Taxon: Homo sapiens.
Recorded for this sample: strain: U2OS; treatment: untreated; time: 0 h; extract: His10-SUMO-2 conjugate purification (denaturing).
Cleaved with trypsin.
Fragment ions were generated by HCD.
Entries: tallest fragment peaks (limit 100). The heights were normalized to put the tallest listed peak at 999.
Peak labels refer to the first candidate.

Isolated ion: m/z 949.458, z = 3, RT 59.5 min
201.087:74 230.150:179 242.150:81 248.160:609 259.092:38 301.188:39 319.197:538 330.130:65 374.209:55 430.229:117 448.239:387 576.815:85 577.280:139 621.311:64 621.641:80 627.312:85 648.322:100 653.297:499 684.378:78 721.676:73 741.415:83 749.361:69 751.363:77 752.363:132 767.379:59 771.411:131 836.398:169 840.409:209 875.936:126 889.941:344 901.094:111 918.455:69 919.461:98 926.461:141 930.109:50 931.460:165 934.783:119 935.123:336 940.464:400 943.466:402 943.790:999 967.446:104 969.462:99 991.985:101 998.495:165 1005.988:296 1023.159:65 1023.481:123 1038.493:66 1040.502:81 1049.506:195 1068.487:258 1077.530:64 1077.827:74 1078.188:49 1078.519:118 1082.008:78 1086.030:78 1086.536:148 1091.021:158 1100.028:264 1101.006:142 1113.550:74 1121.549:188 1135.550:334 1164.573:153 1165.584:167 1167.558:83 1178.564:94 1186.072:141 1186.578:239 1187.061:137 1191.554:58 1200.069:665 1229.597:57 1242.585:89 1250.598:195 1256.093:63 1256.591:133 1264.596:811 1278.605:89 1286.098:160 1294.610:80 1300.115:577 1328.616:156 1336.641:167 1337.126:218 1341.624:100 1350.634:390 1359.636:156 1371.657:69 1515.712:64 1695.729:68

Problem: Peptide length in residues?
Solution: Residues: 26.

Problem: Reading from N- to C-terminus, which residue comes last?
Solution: Lysine (K)

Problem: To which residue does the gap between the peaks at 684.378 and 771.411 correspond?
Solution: The separation is 87.033, consistent with serine (S) at residue mass 87.032.

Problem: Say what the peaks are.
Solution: 201.087 internal AE, 230.150 y2-H2O, 242.150 b2, 248.160 y2, 259.092 internal EE, 301.188 y3-H2O, 319.197 y3, 330.130 internal AEE, 430.229 y4-H2O, 448.239 y4, 576.815 b11++, 577.280 y5, 648.322 y6, 684.378 b6, 749.361 y7, 771.411 b7, 836.398 y8, 840.409 b15++, 889.941 b16++, 931.460 b17-H2O++, 940.464 b17++, 943.466 prec-H2O+++, 943.790 prec-NH3+++, 967.446 y9, 1005.988 b18++, 1038.493 y19++, 1040.502 b19-H2O++, 1049.506 b19++, 1068.487 y10, 1082.008 y20++, 1091.021 b20-H2O++, 1100.028 b20++, 1135.550 b21++, 1167.558 y11, 1186.578 y22-H2O++, 1187.061 y22-NH3++, 1191.554 b22-NH3++, 1200.069 b22++, 1256.093 b23-NH3++, 1256.591 b23-NH3++ iso1, 1264.596 b23++, 1294.610 y24-NH3++, 1300.115 b24++, 1341.624 b25-H2O++, 1350.634 b25++, 1371.657 y13, 1515.712 b14-NH3

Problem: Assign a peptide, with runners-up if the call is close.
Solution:
1. (carb)-VVTNARSPGARC(cam)YGFVTMSTAEEATK (prob. 0.99)